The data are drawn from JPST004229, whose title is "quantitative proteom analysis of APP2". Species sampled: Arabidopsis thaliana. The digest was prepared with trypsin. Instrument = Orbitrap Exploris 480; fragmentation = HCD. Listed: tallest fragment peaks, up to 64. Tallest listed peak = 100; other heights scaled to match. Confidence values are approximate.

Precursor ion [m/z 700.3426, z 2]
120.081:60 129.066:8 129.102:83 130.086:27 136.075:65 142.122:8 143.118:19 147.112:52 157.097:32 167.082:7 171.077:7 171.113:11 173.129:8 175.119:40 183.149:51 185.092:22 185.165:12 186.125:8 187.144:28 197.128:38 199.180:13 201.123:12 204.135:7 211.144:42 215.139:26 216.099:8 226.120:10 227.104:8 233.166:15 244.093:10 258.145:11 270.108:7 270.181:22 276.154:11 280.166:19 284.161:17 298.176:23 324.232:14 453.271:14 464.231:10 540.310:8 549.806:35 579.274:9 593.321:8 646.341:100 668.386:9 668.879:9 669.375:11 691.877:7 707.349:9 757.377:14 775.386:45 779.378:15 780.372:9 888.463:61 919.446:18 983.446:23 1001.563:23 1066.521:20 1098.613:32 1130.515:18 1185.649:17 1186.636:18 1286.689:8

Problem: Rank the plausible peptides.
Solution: GVIFGM(ox)SLDTSEK
ID confidence: 99%

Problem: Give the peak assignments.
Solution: a2 (129.102), imm F (120.081), y1 (147.112), b2 (157.097), y1-NH3 (130.086), y9 (983.446), b3 (270.181), y10 (1130.515), y7 (779.378), y2 (276.154), y2-H2O (258.145), y4 (464.231)
Likely interfering peptide: ITSPLLEPSSVEK, 2+, precursor 700.39. Ions: b2 (215.139), y6 (646.341), y7 (775.386), y8 (888.463), y12 (1286.689)